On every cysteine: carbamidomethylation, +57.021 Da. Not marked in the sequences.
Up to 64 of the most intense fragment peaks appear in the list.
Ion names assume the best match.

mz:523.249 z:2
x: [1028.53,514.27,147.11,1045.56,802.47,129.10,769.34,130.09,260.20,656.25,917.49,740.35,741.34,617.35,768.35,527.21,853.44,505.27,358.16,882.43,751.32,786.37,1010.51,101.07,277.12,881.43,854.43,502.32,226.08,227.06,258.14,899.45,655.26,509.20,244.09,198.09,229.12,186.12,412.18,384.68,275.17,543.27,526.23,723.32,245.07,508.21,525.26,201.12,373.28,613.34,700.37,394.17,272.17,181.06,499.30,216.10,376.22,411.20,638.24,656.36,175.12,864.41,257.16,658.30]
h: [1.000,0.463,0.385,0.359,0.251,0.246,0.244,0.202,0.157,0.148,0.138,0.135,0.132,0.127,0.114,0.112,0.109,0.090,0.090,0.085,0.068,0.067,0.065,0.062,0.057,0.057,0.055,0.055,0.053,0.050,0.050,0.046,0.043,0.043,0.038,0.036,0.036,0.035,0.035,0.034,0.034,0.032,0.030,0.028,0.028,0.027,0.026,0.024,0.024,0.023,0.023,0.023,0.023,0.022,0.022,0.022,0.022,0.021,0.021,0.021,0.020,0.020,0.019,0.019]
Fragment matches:
ion	m/z
b2-H2O	227.06
b2	245.07
y5	613.34
y6	700.37
y2	272.17
y4	499.30
y1	175.12
Rank 1: EDTSNINPR, probability 0.90
PTMs: none
Formula: C41H68N14O18
Matched intensity: 3%
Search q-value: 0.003
Precursor neutral mass: 1044.483 Da
Likely co-fragmented peptide: QDGKDEIIK/2 at m/z 523.28, with y1 147.11, b2 244.09, y2 260.20, y3 373.28, y4 502.32, y5 617.35, b7 786.37, y7 802.47, y8 917.49

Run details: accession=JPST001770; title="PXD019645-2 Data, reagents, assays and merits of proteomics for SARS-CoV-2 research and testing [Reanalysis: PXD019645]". Proteins were proteolysed with trypsin. Instrument for these spectra: Orbitrap Fusion Lumos.